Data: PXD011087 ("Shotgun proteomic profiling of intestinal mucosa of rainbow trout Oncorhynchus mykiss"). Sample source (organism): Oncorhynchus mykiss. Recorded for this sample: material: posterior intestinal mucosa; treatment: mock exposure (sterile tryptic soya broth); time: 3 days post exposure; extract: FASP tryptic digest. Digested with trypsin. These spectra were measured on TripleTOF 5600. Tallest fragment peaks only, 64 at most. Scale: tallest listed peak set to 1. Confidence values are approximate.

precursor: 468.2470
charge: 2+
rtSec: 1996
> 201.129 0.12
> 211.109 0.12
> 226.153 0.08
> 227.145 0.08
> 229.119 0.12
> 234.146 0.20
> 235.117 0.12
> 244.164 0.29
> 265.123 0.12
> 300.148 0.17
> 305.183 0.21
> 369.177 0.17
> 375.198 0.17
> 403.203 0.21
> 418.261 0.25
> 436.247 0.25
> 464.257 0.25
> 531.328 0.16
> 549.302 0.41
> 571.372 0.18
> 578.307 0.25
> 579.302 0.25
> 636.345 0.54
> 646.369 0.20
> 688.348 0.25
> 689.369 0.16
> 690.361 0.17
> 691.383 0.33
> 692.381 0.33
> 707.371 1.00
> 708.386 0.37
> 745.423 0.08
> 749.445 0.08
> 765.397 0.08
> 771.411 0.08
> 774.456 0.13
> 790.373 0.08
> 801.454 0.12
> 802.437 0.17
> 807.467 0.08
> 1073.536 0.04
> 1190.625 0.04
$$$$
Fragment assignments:
y_7: 707.371
y_6: 636.345
y_5: 549.302
y_4: 418.261
internal-ASML: 403.203
y_3: 305.183
y_2: 234.146
b_4-H2O: 369.177
y_7-NH3: 690.361
y_7-H2O: 689.369
b_2: 229.119
b_2-H2O: 211.109
Proposed peptide: EVASMLASK [high]
Modified residues: none
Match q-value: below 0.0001
Order not fixed by the main ion series: E1-V2, S8-K9